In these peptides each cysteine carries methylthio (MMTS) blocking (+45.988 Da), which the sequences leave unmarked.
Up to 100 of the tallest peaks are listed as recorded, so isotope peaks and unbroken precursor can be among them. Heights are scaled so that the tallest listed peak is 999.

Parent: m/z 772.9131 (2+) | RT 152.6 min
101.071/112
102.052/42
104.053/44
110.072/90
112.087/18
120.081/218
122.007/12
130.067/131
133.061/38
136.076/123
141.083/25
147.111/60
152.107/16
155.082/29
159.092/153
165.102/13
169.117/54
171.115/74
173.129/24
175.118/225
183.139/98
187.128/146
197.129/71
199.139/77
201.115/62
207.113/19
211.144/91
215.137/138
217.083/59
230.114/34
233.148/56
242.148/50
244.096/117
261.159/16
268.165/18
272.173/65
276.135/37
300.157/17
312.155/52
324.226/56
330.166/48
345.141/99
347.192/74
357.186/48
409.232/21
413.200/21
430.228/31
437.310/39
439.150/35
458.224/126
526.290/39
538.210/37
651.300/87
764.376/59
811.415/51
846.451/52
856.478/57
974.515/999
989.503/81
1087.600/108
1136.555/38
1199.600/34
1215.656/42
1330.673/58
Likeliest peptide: LTDQLPLIIVCDR [99%]
PTMs: only the fixed ones; Formula: C67H117N17O20S2; Share of listed intensity explained: 52%; Bonds covered: 9 of 12; Order taken from the database: L1-T2, P6-L7, C11-D12
Peak identities: 974.515 = y8; 175.118 = y1; 215.137 = b2; 458.224 = b4; 101.071 = imm(Q); 1087.600 = y9; 345.141 = int TDQ; 211.144 = int LP; 651.300 = y5; 197.129 = b2-H2O; 217.083 = int TD; 764.376 = y6; 1330.673 = y11; 324.226 = int LPL; 312.155 = b3-H2O; 242.148 = int QL; 330.166 = b3; 1215.656 = y10; 437.310 = int LPLI; 538.210 = y4; 439.150 = y3; 430.228 = y7-H2O++; 112.087 = imm(R-NH3)

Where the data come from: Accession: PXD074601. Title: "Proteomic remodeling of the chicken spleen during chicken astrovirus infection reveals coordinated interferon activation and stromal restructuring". Sample origin: Gallus gallus. The sample: strain: specific-pathogen-free White Leghorn; material: spleen; time: 4 days post-infection. The protease used was trypsin. What were the spectra measured on? Q Exactive.